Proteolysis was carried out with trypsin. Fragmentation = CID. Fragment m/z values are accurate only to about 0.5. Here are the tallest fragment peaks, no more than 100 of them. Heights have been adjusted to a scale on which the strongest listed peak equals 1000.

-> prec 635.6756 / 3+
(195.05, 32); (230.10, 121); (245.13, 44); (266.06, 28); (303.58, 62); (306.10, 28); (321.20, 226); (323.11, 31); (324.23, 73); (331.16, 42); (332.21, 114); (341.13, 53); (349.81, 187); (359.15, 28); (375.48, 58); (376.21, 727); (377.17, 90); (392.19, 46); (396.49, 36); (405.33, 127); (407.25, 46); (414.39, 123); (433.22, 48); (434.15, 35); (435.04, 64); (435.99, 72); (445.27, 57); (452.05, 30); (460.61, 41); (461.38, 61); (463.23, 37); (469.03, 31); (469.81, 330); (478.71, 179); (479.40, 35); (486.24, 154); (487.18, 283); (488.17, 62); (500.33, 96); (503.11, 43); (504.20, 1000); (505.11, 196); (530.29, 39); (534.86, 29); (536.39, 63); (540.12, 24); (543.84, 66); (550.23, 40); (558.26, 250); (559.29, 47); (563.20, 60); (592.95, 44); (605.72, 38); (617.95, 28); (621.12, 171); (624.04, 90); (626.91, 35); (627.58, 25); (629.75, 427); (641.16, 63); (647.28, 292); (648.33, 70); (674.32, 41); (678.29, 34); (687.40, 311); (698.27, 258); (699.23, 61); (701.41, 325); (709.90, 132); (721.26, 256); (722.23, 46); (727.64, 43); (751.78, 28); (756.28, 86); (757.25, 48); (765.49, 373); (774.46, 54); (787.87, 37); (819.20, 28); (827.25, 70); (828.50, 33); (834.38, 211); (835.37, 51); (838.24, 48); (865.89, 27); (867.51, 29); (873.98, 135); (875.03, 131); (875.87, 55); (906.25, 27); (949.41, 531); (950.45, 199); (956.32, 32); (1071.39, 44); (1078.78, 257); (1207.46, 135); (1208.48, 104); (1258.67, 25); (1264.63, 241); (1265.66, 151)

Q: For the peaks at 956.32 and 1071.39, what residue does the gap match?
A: The gap equals 115.07 and corresponds to aspartate (D), which has a residue mass of 115.03.

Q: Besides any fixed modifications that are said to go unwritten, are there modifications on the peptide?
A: Yes, the peptide has a TMT 6/10/11-plex tag on the N-terminus and a TMT 6/10/11-plex tag on K12.

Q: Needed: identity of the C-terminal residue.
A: K, lysine.

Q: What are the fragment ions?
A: y3 2+ = 321.20 | b1 = 331.16 | y4 2+ = 349.81 | y1-NH3 = 359.15 | y1 = 376.21 | y1 13C = 377.17 | y5 2+ = 414.39 | b2 = 445.27 | y6-H2O 2+ = 469.81 | y6 2+ = 478.71 | y2-H2O = 486.24 | y2-NH3 = 487.18 | y2-NH3 13C = 488.17 | y2 = 504.20 | y2 13C = 505.11 | a3 = 530.29 | b3 = 558.26 | b3 13C = 559.29 | p-H2O 3+ = 629.75 | y9 2+ = 674.32 | y4 = 698.27 | y4 13C = 699.23 | b10 2+ = 701.41 | b4 = 721.26 | b4 13C = 722.23 | b11-H2O 2+ = 756.28 | b11 2+ = 765.49 | y11 2+ = 787.87 | b5 = 834.38 | b5 13C = 835.37 | b6 = 949.41 | b6 13C = 950.45 | y6 = 956.32 | y7 = 1071.39 | b8 = 1207.46 | b8 13C = 1208.48 | b9 = 1264.63 | b9 13C = 1265.66

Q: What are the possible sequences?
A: [TMT6plex]-TNIYLDEEGHQK[TMT6plex]
Confidence: 99%

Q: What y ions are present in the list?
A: y1, y2, y3, y4, y5, y6, y7, y9 and y11.

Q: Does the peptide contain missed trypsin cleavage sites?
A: It has none.